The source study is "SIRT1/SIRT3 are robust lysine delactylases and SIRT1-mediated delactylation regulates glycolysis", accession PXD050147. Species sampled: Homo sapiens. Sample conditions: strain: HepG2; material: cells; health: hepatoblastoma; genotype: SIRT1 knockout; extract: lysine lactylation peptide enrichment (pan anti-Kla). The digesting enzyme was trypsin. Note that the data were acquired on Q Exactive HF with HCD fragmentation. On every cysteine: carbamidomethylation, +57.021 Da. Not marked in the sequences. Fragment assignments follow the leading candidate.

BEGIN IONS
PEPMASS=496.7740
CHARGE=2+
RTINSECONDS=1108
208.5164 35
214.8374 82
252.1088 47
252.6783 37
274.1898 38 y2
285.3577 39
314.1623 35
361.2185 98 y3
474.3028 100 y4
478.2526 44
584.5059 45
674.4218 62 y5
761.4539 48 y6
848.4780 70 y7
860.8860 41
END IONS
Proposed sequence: GSSSK[Lactyl]ISVR [good]
Mass error: +3.6 ppm; Order taken from the database: G1-S2, V8-R9